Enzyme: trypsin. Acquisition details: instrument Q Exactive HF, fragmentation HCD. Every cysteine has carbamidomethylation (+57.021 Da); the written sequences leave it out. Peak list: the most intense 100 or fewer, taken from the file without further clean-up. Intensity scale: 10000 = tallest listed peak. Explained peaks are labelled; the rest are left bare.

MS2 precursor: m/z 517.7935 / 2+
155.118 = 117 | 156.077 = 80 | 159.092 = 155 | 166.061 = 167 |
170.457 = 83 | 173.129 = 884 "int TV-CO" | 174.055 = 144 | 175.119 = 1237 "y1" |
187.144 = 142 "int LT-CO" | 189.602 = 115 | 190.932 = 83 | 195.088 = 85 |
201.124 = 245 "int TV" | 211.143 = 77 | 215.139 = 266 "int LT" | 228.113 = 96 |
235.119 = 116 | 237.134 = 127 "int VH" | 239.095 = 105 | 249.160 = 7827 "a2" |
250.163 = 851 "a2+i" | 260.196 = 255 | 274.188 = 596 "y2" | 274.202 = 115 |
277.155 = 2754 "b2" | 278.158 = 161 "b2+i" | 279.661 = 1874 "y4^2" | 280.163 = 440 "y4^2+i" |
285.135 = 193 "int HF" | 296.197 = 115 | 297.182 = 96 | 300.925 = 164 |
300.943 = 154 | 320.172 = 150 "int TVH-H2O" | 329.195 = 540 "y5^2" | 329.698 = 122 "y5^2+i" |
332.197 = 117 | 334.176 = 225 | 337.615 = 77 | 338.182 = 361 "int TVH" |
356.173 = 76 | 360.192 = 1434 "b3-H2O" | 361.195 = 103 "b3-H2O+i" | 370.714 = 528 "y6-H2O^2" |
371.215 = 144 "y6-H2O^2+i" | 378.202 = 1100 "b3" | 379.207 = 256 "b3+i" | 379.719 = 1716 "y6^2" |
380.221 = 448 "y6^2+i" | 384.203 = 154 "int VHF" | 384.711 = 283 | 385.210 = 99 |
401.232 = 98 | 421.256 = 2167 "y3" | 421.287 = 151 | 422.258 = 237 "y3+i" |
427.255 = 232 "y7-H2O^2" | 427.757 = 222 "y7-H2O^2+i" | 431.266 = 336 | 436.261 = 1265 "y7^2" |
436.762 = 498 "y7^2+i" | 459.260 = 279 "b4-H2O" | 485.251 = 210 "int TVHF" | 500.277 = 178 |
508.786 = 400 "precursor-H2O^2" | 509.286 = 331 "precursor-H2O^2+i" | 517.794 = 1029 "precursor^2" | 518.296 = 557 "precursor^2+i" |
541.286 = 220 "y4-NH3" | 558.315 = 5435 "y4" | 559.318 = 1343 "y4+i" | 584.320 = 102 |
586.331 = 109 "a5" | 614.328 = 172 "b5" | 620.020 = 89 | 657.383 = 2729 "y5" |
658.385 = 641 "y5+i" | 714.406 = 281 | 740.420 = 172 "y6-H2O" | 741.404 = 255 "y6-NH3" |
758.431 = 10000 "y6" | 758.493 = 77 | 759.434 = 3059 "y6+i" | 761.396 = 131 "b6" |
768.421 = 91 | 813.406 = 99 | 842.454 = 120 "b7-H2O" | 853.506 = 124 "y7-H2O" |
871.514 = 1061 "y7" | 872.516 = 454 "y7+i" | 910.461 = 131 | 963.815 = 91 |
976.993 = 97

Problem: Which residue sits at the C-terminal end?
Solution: Arginine (R).

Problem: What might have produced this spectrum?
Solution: YLTVHFVR 99%

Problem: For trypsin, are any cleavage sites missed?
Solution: The peptide contains none.

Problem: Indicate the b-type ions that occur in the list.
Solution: b2, b3, b5 and b6.

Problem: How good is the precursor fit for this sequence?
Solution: Expected m/z 517.7927; deviation +1.5 ppm.

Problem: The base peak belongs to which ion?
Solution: The signal at m/z 758.431 is annotated y6: the last 6 residues (TVHFVR), charge 1+.